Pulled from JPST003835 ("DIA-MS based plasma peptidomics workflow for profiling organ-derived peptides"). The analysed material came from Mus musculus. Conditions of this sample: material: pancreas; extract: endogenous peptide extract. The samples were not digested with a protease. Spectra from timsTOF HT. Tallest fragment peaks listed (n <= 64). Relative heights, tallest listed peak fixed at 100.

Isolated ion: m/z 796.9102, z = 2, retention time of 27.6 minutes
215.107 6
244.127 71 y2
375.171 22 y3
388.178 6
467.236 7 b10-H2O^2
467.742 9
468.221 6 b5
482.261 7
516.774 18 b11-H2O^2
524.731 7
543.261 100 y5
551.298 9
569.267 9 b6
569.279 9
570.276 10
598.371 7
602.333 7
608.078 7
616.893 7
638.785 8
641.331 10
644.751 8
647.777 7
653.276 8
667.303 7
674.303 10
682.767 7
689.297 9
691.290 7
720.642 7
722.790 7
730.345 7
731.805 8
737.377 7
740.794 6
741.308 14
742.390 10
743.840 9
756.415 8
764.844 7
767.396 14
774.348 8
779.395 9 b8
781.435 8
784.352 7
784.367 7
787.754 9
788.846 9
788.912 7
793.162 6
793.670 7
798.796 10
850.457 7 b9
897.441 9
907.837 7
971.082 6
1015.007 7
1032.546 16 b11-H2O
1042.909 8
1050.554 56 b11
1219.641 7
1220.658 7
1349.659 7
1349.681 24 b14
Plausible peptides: {"SSVGHTPIATVPAMPQ": "90%"}
Modifications: none; Monoisotopic mass: 1591.8028 Da; Mass error: +1.9 ppm; Share of listed intensity explained: 46%; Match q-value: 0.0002; Taxon: Mus musculus; Precursor neutral mass: 1591.806 Da; Order not shown by the fragments: S1-H5, P7-I8, T10-V11, P12-A13, P15-Q16